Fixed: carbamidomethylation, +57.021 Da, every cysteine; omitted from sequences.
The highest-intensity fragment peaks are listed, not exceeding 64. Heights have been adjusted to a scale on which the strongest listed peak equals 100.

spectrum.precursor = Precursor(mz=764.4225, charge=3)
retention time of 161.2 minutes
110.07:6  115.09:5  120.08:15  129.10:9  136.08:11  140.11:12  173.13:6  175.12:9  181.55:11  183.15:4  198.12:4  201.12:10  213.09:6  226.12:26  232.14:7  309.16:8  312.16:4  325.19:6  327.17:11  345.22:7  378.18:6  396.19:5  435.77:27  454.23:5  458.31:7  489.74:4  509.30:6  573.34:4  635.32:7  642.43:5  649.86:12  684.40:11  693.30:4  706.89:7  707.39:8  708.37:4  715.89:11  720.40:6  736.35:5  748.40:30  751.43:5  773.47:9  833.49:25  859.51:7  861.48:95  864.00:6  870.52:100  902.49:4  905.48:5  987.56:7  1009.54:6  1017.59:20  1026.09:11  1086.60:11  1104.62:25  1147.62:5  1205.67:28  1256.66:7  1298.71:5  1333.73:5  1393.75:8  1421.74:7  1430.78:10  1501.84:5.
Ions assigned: 870.52 is y7 | 861.48 is b7 | 748.40 is b6 | 1205.67 is y10 | 435.77 is y7(2+) | 226.12 is internal-PQ | 833.49 is a7 | 1104.62 is y9 | 1017.59 is y8 | 120.08 is F immonium | 715.89 is y12(2+) | 327.17 is internal-PQT | 136.08 is Y immonium | 1086.60 is b9 | 1430.78 is y12 | 201.12 is internal-TV | 175.12 is y1 | 773.47 is y6 | 309.16 is b5-H2O(2+) | 707.39 is y12-H2O(2+) M+1 | 1393.75 is a12 | 232.14 is y2 | 1256.66 is b11-H2O | 1421.74 is b12 | 345.22 is y3 | 706.89 is y12-H2O(2+) | 458.31 is y4 | 635.32 is b5 | 173.13 is internal-TV-CO | 509.30 is y8(2+) | 720.40 is a6 | 1333.73 is y11 | 642.43 is y5 | 198.12 is internal-PQ-CO
Best match: YRDTVLLPQTSFPMK[Propionyl]LLGR
Estimated probability: 90%
Modified residues: propionylation on K15
Precursor mass error: -2.2 ppm
Backbone bonds with an ion: 14 of 18
From protein: Isoleucine--tRNA ligase, mitochondrial (IARS2, Q9NSE4)
Taxon: Homo sapiens
Observed mass: 2290.246 Da
Stretches of unproven order: Y1-V5

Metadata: The study covers Escherichia coli and Homo sapiens. Sample details: strain: A549; material: cells; treatment: 4% formaldehyde fixation; dose: 1 mM labeling reagent; time: 30 min labeling; medium: Ham's F-12K with 10% FBS. Cleaved with trypsin. MS2 spectra: HCD, acquired on Orbitrap Eclipse.